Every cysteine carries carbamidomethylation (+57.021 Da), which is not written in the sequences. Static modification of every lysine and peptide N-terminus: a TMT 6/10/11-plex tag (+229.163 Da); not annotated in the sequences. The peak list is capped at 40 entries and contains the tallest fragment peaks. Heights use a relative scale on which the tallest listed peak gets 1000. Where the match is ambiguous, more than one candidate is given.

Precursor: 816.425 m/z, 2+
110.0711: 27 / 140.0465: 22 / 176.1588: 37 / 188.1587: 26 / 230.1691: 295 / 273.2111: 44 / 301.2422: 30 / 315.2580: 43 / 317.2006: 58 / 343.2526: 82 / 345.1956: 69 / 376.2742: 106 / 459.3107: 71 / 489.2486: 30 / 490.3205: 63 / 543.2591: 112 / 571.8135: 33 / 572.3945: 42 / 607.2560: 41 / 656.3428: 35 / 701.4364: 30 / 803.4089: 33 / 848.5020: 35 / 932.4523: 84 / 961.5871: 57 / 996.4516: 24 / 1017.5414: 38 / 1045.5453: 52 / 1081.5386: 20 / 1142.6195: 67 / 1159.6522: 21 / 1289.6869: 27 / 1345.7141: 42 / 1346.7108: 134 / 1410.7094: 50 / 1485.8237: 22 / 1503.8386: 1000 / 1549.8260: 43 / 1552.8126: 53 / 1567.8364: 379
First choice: DM(ox)DLFEIM(ox)K
How sure: 0.90
Calculated mass: 1630.8352 Da; Backbone bonds with an ion: 4 of 8; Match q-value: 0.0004; From protein: protein-tyrosine-phosphatase (NEMVEDRAFT_v1g205787, A7S2I3); Species: Nematostella vectensis; Measured neutral mass: 1630.835 Da
Peak identities:
* 230.1691 = whole tag
* 543.2591 = b3-CH4SO
* 376.2742 = y1
* 932.4523 = b6-CH4SO
* 459.3107 = y2-CH4SO
* 345.1956 = b1
* 317.2006 = a1
* 961.5871 = y6-CH4SO
* 1045.5453 = b7-CH4SO
* 572.3945 = y3-CH4SO
* 607.2560 = b3
* 848.5020 = y5-CH4SO
* 656.3428 = b4-CH4SO
* 803.4089 = b5-CH4SO
* 701.4364 = y4-CH4SO
* 996.4516 = b6

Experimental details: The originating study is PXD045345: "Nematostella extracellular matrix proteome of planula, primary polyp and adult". The origin of the sample is Nematostella vectensis. Recorded for this sample: material: decellularized mesoglea (extracellular matrix). Digestion: trypsin. Spectrometer: Q Exactive.